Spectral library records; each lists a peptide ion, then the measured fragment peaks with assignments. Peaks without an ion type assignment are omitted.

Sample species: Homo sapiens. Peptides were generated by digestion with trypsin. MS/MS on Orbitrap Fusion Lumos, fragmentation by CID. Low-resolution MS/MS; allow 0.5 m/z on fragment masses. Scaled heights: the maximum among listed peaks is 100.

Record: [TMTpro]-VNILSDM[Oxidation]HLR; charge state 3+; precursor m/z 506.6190
175.22 ... 8 [y1+]
344.27 ... 9 [y5++]
387.70 ... 20 [y6++]
416.47 ... 24 [b5++]
444.37 ... 25 [y7++]
518.34 ... 49 [b2+]
519.40 ... 13 [b2+ M+1]
572.31 ... 6 [y4+]
631.37 ... 100 [b3+]
632.34 ... 45 [b3+ M+1]
672.70 ... 43 [b9++]
687.24 ... 29 [y5+]
688.32 ... 5 [y5+ M+1]
744.41 ... 12 [b4+]
745.32 ... 8 [b4+ M+1]
774.38 ... 96 [y6+]
775.32 ... 42 [y6+ M+1]
887.38 ... 11 [y7+]
How sure: 99%

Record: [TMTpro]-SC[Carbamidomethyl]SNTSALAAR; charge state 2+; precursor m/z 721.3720
392.42 ... 2 [b1+]
689.45 ... 100 [y7+]
690.39 ... 8 [y7+ M+1]
712.45 ... 21 [parent-H2O++]
890.45 ... 3 [y9+]
1012.63 ... 3 [b7+]
1050.60 ... 5 [y10+]
1051.47 ... 1 [y10+ M+1]
1196.78 ... 3 [b9+]
1197.67 ... 1 [b9+ M+1]
1267.59 ... 3 [b10+]
1268.51 ... 1 [b10+ M+1]
How sure: 99%

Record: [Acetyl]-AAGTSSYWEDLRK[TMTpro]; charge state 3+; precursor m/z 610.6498
343.21 ... 5 [b4+]
412.19 ... 5 [b5-H2O+]
451.37 ... 5 [y1+]
452.38 ... 2 [y1+ M+1]
567.01 ... 29 [y6-H2O++ or y12-H2O+++]
572.95 ... 13 [y12+++]
575.80 ... 7 [y6++]
604.70 ... 100 [parent-H2O+++]
657.38 ... 4 [y7++]
690.31 ... 6 [b12++]
700.90 ... 21 [y8++]
744.49 ... 26 [y9++]
823.44 ... 4 [y11++]
How sure: 99%

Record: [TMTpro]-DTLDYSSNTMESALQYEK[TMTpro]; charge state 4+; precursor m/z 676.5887
372.32 ... 28 [y3++]
436.30 ... 12 [y4++]
451.41 ... 100 [y1+]
452.55 ... 12 [y1+ M+1]
492.96 ... 6 [y5++]
571.83 ... 9 [y7++]
580.38 ... 63 [y2+]
634.52 ... 16 [b3+]
642.60 ... 8 [b9-H2O++]
651.35 ... 47 [b9++]
716.93 ... 6 [b10++]
743.50 ... 45 [y3+]
749.36 ... 20 [b4+]
781.46 ... 13 [b11++]
809.47 ... 13 [y11++]
824.99 ... 8 [b12++]
851.51 ... 57 [b13-H2O++]
853.28 ... 15 [y12++]
896.54 ... 13 [y13++]
908.21 ... 22 [b14-H2O++]
912.40 ... 11 [b5+]
917.11 ... 35 [b14++]
972.26 ... 38 [b15-H2O++]
981.09 ... 19 [b15++]
1053.71 ... 10 [b16-H2O++]
1062.74 ... 6 [b16++]
How sure: 99%